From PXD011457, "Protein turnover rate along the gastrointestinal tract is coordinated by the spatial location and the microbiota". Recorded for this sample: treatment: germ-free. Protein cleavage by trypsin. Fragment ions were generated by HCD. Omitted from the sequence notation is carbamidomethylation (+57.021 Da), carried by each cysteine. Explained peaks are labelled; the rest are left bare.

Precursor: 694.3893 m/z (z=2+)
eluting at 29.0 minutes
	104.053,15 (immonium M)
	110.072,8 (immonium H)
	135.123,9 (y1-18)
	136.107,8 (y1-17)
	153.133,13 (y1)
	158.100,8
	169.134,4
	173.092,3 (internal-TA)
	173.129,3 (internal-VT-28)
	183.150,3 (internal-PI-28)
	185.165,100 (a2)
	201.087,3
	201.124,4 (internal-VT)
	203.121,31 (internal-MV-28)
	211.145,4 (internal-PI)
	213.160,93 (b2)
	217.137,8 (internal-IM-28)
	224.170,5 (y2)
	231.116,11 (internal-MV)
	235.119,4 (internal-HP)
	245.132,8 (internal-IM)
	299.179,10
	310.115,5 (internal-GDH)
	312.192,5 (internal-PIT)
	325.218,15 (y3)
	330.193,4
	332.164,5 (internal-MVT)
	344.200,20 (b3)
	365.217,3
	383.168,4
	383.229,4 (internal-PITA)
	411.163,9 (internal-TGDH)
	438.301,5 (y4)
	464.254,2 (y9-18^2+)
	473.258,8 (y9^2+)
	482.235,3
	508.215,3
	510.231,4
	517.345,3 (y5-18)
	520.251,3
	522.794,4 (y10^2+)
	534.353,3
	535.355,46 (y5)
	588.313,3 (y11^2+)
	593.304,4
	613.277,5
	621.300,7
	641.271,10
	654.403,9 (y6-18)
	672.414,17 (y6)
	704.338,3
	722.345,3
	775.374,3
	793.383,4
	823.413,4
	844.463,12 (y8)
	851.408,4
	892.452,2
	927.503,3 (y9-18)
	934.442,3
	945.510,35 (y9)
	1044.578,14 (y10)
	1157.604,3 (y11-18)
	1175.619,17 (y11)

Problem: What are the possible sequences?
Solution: {"VIMVTGDHPITAK(+6)": "secure"}

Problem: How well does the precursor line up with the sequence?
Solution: Since the calculated m/z is 694.3891, the error works out to +0.3 ppm.

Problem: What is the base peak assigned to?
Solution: The peak at m/z 185.165 belongs to a2, i.e. the first 2 residues (VI), charge 1+, minus CO.